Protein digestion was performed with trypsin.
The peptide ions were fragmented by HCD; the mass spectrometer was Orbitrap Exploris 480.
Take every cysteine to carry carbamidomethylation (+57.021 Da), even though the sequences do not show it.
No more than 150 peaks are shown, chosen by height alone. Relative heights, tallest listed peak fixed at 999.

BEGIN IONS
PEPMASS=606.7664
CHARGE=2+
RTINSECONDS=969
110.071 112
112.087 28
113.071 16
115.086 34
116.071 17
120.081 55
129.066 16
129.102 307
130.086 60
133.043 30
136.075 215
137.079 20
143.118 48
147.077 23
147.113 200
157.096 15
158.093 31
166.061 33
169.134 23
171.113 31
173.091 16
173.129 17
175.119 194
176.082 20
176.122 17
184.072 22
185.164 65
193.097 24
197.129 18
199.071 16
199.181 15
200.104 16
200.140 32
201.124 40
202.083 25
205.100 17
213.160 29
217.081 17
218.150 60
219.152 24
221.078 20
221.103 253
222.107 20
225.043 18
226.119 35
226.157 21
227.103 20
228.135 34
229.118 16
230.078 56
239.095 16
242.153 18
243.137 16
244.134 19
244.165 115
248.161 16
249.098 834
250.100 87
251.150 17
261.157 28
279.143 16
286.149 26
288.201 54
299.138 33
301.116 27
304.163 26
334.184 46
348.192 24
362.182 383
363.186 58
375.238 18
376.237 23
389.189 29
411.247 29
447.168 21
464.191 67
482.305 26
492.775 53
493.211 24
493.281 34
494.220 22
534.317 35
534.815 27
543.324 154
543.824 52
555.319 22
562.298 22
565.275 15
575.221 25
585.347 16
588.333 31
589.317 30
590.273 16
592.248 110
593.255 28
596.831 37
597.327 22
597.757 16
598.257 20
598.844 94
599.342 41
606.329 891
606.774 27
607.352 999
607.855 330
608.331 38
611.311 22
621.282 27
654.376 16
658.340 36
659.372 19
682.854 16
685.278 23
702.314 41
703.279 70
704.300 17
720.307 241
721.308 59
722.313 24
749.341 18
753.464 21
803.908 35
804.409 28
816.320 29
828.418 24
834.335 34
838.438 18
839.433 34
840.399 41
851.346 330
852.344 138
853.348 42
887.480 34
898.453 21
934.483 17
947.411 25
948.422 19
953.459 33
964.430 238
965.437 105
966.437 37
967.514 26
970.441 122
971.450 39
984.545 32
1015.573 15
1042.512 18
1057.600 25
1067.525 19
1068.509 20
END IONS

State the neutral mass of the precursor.
Result 1211.518 Da; calc: (m/z − 1.00728) × 2.

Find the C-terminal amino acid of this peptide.
R, arginine.

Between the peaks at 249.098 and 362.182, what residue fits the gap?
The spacing comes out at 113.084. That corresponds to leucine or isoleucine (L/I), residue mass 113.084.

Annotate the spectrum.
175.119 → y1 +R
304.163 → y2 +E
464.191 → y3 +C
592.248 → y4 +Q
720.307 → y5 +Q
851.346 → y6 +M
964.430 → y7 +L
249.098 → b2 +[Gln->pyro-Glu]-QH
362.182 → b3 +L
621.282 → b5 +MQ
749.341 → b6 +Q
158.093 → y1-NH3
286.149 → y2-H2O
447.168 → y3-NH3
575.221 → y4-NH3
703.279 → y5-NH3
947.411 → y7-NH3
221.103 → a2
334.184 → a3
597.757 → precursor-H2O++
598.257 → precursor-NH3++
251.150 → int HL
110.071 → imm. H
112.087 → imm. R-NH3
133.043 → imm. C(cam)
176.122 → y1 M+1
222.107 → a2 M+1
250.100 → b2 M+1
363.186 → b3 M+1
593.255 → y4 M+1
721.308 → y5 M+1
722.313 → y5 M+2
852.344 → y6 M+1
853.348 → y6 M+2
948.422 → y7-NH3 M+1
965.437 → y7 M+1
966.437 → y7 M+2

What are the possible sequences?
[Gln->pyro-Glu]-QHLMQQCER
Match confidence: secure, 99%
Also possible: none

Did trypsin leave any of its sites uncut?
Zero.

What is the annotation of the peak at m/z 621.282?
What appears at m/z 621.282 is b5, namely the first 5 residues (QHLMQ), charge 1+.

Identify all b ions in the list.
b2, b3, b5 and b6.

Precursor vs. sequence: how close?
The theoretical m/z is 606.7661, which gives an error of +0.6 ppm.